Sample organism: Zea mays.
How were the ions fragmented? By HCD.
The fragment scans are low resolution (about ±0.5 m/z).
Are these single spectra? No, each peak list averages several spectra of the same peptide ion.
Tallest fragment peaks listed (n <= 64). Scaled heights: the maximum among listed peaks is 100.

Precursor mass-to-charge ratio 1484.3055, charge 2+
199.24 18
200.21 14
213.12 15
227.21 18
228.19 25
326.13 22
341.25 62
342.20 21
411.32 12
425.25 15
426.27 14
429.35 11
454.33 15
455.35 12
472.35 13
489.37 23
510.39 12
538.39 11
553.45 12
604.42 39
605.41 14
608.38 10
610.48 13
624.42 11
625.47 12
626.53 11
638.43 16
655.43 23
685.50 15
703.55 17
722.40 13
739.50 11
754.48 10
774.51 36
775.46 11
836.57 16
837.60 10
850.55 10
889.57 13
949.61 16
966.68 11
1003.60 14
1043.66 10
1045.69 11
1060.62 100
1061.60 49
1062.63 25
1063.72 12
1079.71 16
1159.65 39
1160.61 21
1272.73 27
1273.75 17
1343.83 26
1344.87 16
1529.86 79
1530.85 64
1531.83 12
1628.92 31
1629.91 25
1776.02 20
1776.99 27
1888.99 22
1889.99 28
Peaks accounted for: y4 489.37, y5 604.42, y6 703.55, y7 774.51, y8 889.57, y9 1003.60, y10 1060.62, y11 1159.65, y12 1272.73, y13 1343.83, y15 1529.86, y16 1628.92, y17 1776.02, y18 1888.99, b2 227.21, b3 341.25, b4 454.33, b6 655.43, b10 1079.71, y4-NH3 472.35, y6-H2O 685.50, y10-NH3 1043.66, b6-NH3 638.43, b8-NH3 850.55, a2 199.24, y5 isotope 605.41, y7 isotope 775.46, y10 isotope 1061.60, y11 isotope 1160.61, y12 isotope 1273.75, y13 isotope 1344.87, y15 isotope 1530.85, y16 isotope 1629.91, y17 isotope 1776.99, y18 isotope 1889.99
ID: LINLNSPDLVLFVGEALVGNDAVDQLTK
Assignment confidence: very high
Mods: none | Cleavages seen: 18 of 27 | Residues whose order the peaks leave open: N5-S6, P7-V10, G14-E15, Q25-K28